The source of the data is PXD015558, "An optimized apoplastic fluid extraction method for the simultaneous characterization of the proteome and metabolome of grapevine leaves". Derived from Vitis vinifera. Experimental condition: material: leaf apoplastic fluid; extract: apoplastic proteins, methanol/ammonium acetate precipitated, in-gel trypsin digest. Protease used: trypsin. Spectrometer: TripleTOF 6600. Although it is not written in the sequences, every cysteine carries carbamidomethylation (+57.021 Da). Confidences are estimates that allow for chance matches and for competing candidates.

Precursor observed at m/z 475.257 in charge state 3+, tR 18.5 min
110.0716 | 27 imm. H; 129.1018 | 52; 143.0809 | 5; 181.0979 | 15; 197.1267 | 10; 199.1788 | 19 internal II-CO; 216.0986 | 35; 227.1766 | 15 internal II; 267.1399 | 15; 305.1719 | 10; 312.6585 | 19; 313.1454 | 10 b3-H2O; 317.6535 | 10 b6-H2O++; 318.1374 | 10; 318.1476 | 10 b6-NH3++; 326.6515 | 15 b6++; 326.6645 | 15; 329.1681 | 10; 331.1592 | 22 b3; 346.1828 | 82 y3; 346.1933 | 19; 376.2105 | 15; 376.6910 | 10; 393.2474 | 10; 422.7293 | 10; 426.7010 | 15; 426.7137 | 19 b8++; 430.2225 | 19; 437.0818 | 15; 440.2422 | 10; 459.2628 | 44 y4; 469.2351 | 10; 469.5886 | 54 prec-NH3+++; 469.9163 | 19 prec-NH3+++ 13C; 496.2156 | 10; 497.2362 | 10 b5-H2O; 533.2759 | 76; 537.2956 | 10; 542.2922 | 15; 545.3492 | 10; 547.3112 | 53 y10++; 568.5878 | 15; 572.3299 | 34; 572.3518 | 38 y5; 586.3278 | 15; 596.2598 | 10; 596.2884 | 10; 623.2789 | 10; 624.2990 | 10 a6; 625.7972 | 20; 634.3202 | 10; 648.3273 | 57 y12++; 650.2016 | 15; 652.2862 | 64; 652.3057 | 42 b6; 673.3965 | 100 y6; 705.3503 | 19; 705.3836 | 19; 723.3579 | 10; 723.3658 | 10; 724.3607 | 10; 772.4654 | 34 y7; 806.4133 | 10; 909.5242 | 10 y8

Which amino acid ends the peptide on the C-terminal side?
R (arginine).

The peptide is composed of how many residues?
A total of 13 residues.

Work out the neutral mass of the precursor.
Computed: 1422.749 Da. Method: (m/z − 1.00728) × 3.

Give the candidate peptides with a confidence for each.
#1 KSN(deam)PSHVTIIGNR [0.90]